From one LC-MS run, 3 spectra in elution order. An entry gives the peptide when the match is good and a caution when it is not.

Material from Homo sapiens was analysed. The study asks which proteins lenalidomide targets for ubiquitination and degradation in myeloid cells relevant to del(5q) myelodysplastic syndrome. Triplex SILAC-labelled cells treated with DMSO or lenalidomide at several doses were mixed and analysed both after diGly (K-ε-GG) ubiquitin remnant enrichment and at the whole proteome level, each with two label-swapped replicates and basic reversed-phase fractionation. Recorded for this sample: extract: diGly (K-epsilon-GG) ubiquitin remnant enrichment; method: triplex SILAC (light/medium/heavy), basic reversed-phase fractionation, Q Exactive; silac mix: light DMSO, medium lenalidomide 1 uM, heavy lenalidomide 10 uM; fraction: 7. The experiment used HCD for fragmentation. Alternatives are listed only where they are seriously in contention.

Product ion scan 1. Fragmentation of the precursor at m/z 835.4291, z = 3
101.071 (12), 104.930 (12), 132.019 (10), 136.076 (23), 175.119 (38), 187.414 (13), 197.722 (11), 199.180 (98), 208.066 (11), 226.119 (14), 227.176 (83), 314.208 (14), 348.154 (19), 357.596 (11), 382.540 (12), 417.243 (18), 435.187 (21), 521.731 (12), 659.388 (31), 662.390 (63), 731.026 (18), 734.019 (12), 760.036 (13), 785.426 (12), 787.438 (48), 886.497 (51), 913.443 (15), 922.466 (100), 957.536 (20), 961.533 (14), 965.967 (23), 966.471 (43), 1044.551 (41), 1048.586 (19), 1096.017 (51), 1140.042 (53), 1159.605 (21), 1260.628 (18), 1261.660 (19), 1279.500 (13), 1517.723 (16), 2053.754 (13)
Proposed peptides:
* LLSPYSPQTQETDSAVQKELRN 0.90
Theoretical neutral mass: 2503.2554 Da
Bond coverage: 9 of 21
Source protein: Disco-interacting protein 2 homolog B (DIP2B, Q9P265)
Stretches of unproven order: P4-Y5, P7-T12, D13-S14, K18-N22
Identified fragments:
m/z 101.07: imm. Q
m/z 136.08: imm. Y
m/z 199.18: a2
m/z 226.12: internal-PQ
m/z 227.18: b2
m/z 314.21: b3
m/z 348.15: internal-SPY
m/z 435.19: internal-SPYS
m/z 659.39: y5
m/z 731.03: y19³⁺
m/z 760.04: y20³⁺
m/z 787.44: y6
m/z 886.50: y7
m/z 913.44: y16-H2O²⁺
m/z 922.47: y16²⁺
m/z 957.54: y8
m/z 965.97: y17²⁺
m/z 966.47: y17²⁺ iso1
m/z 1096.02: y19²⁺
m/z 1159.61: y10

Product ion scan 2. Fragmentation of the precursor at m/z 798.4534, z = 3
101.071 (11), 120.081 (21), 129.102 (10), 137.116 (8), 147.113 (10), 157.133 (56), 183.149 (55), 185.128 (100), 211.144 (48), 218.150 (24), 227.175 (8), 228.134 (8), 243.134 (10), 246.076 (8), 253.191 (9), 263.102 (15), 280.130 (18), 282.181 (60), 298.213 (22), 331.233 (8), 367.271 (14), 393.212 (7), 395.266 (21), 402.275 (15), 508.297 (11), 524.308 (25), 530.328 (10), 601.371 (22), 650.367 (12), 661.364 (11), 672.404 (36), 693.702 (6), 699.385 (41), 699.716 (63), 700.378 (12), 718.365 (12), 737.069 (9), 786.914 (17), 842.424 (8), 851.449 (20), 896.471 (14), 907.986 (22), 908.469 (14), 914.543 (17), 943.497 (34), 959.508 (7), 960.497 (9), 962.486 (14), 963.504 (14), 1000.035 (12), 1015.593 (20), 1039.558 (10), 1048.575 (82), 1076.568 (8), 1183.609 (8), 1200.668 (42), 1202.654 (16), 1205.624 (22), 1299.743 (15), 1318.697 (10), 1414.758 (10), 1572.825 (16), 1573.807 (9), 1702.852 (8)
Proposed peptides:
* ALIPLALEGTDVGQTKAAQ(deam)ALAKL 0.80
* ALIPLALEGTDVGQ(deam)TKAAQALAKL 0.05
Source protein: Protein unc-45 homolog A (UNC45A, Q9H3U1)
Identified fragments for the leading candidate:
m/z 101.07: imm. Q
m/z 157.13: a2
m/z 185.13: b2
m/z 282.18: internal-PLA
m/z 298.21: b3
m/z 331.23: y3
m/z 367.27: a4
m/z 395.27: b4
m/z 524.31: internal-PLALE
m/z 699.39: y14-NH3²⁺
m/z 786.91: y16²⁺
m/z 851.45: y17²⁺
m/z 907.99: y18²⁺
m/z 914.54: y9
m/z 943.50: y19²⁺
m/z 1000.04: y20²⁺
m/z 1015.59: y10
m/z 1039.56: y21-H2O²⁺
m/z 1048.58: y21²⁺
m/z 1200.67: y12
m/z 1299.74: y13
m/z 1414.76: y14
m/z 1572.83: y16

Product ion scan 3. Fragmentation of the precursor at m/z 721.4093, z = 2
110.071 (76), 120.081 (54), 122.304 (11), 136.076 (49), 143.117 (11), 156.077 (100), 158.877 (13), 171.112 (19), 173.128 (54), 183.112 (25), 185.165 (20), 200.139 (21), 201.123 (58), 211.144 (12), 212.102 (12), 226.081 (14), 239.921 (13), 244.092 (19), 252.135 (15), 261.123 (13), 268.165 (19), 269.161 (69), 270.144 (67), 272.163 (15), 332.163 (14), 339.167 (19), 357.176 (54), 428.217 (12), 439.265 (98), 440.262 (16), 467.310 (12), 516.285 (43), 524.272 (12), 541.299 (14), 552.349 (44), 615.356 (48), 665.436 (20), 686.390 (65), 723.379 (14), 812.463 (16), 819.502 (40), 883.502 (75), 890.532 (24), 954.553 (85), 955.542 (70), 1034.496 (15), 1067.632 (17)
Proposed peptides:
* LSSSLAAM(ox)LIGILH 0.99
Theoretical neutral mass: 1440.8010 Da
Bond coverage: 10 of 13
Source protein: Testis-expressed protein 10 (TEX10, Q9NXF1)
Stretches of unproven order: L1-S2, G11-I12
Identified fragments:
m/z 110.07: imm. H
m/z 143.12: internal-IG-CO
m/z 156.08: y1
m/z 171.11: internal-IG
m/z 173.13: a2
m/z 183.11: b2-H2O
m/z 201.12: b2
m/z 269.16: y2
m/z 270.14: b3-H2O
m/z 272.16: internal-SLA
m/z 332.16: internal-AM(ox)L
m/z 357.18: b4-H2O
m/z 439.27: y4
m/z 541.30: b6-H2O
m/z 552.35: y5
m/z 665.44: y6
m/z 812.46: y7
m/z 819.50: y8-CH4SO
m/z 883.50: y8
m/z 954.55: y9
m/z 1067.63: y10